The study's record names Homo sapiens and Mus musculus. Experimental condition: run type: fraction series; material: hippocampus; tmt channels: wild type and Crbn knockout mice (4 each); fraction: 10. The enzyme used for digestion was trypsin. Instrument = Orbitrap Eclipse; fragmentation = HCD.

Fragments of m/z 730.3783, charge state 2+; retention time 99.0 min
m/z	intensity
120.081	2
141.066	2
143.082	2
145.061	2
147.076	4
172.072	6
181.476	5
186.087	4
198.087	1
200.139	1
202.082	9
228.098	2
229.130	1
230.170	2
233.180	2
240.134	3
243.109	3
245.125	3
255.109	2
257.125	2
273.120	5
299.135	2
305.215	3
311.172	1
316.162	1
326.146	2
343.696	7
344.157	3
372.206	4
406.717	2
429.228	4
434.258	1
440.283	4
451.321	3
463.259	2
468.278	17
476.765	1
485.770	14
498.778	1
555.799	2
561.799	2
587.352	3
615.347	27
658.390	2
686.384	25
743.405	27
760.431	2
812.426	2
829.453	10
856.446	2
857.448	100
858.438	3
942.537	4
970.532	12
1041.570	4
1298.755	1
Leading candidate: [TMTpro]-YFAGNLASGGAAG (prob. 99%)
Mods: a TMTpro tag on the N-terminus
Chemical formula: C59[13C]7H99N15[15N]2O20
Precursor mass error: -0.5 ppm
Intensity explained: 76%
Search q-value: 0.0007
Neutral mass: 1458.742 Da
Cleavage: one end was not made by the enzyme
Annotated peaks:
ion	m/z
F immonium	120.081
internal-AA	143.082
internal-SG	145.061
y2	147.076
internal-GN	172.072
internal-GGA	186.087
internal-SGG	202.082
internal-AGN	243.109
y4-H2O	257.125
internal-ASGG	273.120
cleaved tag	305.215
a1	440.283
b1	468.278
a2	587.352
b2	615.347
a3	658.390
b3	686.384
b4	743.405
a5	829.453
b5	857.448
a6	942.537
b6	970.532
b7	1041.570